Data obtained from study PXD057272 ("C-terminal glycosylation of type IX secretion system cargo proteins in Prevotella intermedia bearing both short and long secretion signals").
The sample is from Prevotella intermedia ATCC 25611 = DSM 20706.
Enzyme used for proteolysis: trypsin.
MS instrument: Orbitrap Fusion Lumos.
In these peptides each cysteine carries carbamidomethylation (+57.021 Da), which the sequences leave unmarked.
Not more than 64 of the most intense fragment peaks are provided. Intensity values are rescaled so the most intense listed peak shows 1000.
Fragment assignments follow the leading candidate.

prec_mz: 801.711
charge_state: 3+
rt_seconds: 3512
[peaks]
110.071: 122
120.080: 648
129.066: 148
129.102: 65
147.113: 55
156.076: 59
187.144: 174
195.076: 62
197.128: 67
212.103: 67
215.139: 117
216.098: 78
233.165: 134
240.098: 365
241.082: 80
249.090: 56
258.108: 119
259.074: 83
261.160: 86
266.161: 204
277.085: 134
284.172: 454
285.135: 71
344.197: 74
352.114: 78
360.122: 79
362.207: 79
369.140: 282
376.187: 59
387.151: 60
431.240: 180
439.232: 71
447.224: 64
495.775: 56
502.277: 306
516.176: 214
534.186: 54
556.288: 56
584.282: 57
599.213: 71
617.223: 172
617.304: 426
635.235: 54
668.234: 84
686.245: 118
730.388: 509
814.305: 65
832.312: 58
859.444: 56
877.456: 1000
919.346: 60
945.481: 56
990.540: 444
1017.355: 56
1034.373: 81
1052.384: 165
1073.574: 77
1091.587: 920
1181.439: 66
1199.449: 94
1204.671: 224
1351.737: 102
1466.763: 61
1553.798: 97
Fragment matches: 110.07 Imm-H, 120.08 Imm-F, 129.10 y1-H2O, 147.11 y1, 187.14 internal IT-CO, 197.13 internal IT-H2O, 215.14 internal IT, 216.10 internal SQ, 233.17 internal FI-CO, 240.10 b2-H2O, 241.08 b2-NH3, 249.09 internal M[Oxidation]T, 258.11 b2, 259.07 internal EM[Oxidation]-H2O, 261.16 internal FI, 266.16 y2-H2O, 277.09 internal EM[Oxidation], 284.17 y2, 285.14 internal FH, 344.20 internal FIT-H2O, 362.21 internal FIT, 369.14 b3-H2O, 376.19 internal DFI, 387.15 b3, 431.24 y3, 439.23 y7++, 447.22 internal FIDA, 495.78 y8++, 502.28 y4, 516.18 b4-H2O, 534.19 b4, 617.22 b5-H2O, 617.30 y5, 635.24 b5, 730.39 y6, 832.31 b7-H2O, 859.44 y7-H2O, 877.46 y7, 919.35 b8-H2O, 990.54 y8, 1034.37 b9-H2O, 1052.38 b9, 1073.57 y9-H2O, 1091.59 y9, 1181.44 b10-H2O, 1199.45 b10, 1204.67 y10, 1351.74 y11, 1466.76 y12, 1553.80 y13
Best match: EQEM[Oxidation]TSQSDFITLFIDAFHK
Posterior probability: 99%
PTMs: oxidation on M4; Calculated mass: 2402.1100 Da; Matched intensity: 90%; Measured neutral mass: 2402.111 Da; Order taken from the database: E1-Q2, S6-Q7